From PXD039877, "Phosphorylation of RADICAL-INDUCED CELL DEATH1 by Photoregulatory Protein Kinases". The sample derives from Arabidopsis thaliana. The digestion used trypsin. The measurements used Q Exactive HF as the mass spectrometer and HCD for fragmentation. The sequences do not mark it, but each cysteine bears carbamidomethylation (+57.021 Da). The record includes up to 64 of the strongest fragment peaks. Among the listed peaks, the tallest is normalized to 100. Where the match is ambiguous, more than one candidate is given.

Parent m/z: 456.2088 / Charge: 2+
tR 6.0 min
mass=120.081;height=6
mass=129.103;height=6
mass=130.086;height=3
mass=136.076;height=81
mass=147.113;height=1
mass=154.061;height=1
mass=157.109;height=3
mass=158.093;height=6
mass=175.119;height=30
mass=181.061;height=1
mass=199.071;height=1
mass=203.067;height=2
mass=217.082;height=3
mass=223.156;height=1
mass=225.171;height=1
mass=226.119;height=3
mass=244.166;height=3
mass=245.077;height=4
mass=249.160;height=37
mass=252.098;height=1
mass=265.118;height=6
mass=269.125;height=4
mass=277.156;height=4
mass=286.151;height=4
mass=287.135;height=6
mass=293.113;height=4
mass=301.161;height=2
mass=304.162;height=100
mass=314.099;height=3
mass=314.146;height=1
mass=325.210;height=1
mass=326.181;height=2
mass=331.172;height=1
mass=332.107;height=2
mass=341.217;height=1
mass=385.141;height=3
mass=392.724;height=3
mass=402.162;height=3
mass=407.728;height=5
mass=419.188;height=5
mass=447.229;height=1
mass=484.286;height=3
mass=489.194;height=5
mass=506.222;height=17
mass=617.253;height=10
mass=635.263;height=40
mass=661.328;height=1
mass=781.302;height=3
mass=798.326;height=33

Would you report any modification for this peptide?
No, none to report.

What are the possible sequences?
IYESDER
Conf.: 99%

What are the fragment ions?
136.076	imm Y
157.109	y1-H2O
158.093	y1-NH3
175.119	y1
199.071	internal-ES-H2O
203.067	internal-SD
217.082	internal-ES
245.077	internal-DE
249.160	a2
265.118	internal-YE-CO
277.156	b2
286.151	y2-H2O
287.135	y2-NH3
293.113	internal-YE
304.162	y2
314.099	internal-ESD-H2O
332.107	internal-ESD
402.162	y3-NH3
419.188	y3
489.194	y4-NH3
506.222	y4
617.253	y5-H2O
635.263	y5
781.302	y6-NH3
798.326	y6

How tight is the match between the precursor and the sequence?
Compared with the calculated m/z (456.2089), the error amounts to -0.2 ppm.